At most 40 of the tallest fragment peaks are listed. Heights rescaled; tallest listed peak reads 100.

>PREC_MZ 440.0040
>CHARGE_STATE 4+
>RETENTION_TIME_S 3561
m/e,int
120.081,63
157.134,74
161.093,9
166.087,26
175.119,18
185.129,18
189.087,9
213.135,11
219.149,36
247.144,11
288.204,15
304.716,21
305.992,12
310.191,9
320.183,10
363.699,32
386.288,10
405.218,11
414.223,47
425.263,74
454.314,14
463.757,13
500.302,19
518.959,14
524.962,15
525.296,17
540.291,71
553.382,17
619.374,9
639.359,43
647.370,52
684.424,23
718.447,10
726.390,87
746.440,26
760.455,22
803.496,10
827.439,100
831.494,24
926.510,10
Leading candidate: ALLRVMFVTSVDHLR, probability 99%
Calculated mass: 1755.9818 Da | Backbone bonds with an ion: 12 of 14 | Neutral mass: 1755.987 Da | Stretches of unproven order: A1-L2, L3-R4
Identified fragments: 827.439 -> y7, 726.390 -> y6, 157.134 -> a2, 425.263 -> y3, 540.291 -> y4, 120.081 -> Imm-F, 414.223 -> y7^2+, 639.359 -> y5, 219.149 -> b4-NH3^2+, 363.699 -> y6^2+, 831.494 -> b7, 684.424 -> b6, 500.302 -> internal LRVM, 185.129 -> b2, 175.119 -> y1, 525.296 -> y13^3+ iso1, 553.382 -> b5, 288.204 -> y2, 524.962 -> y13^3+, 454.314 -> b4, 463.757 -> y8^2+, 213.135 -> y3^2+, 247.144 -> internal FV, 405.218 -> y7-H2O^2+, 926.510 -> y8, 803.496 -> a7, 320.183 -> y5^2+, 189.087 -> internal TS, 161.093 -> internal TS-CO

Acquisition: Organism: Homo sapiens. Digestion of the proteins employed trypsin. Ion dissociation was performed by HCD.